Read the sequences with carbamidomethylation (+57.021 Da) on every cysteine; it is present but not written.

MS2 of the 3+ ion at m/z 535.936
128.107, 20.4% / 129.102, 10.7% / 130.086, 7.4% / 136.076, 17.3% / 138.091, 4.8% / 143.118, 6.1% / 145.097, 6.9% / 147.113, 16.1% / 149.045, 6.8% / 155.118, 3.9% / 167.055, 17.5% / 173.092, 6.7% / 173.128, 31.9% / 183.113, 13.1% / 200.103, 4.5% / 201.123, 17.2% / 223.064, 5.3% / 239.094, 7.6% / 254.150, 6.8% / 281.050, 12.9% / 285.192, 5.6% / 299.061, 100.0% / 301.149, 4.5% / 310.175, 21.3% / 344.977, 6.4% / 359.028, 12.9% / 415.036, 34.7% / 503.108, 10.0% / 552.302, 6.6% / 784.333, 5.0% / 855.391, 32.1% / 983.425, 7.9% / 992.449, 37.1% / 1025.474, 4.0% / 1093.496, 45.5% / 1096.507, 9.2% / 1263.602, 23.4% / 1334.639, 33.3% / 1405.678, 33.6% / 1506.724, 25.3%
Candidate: VTAAGITHGMDELYK (prob. 99%)
Chemical formula: C70H112N18O23S; Share of listed intensity explained: 59%; Protein's organism: Aequorea victoria; Measured neutral mass: 1604.786 Da; Residues the ladder does not order: G5-I6, G9-D11, E12-L13
What each peak is: 129.102 (y1-H2O); 130.086 (y1-NH3); 136.076 (imm Y); 145.097 (int. TA-CO); 147.113 (y1); 173.092 (int. TA); 173.128 (a2); 183.113 (b2-H2O); 200.103 (int. AAG); 201.123 (b2); 254.150 (b3-H2O); 301.149 (int. TAAG); 310.175 (y2); 552.302 (y4); 855.391 (y7); 992.449 (y8); 1093.496 (y9); 1263.602 (y11); 1334.639 (y12); 1405.678 (y13); 1506.724 (y14)

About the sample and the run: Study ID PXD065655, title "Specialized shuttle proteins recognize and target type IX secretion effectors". Material from Flavobacterium johnsoniae was analysed. The sample: strain: CJ1827 (streptomycin-resistant derivative of ATCC 17061); material: cell lysate; medium: Casitone Yeast Extract (CYE); extract: anti-GFP co-immunoprecipitation after DSSO cross-linking. Protein cleavage by trypsin. Instrument for these spectra: Q Exactive Plus. The peak lists were processed by MaxQuant, which moves fragments of known charge to their 1+ m/z.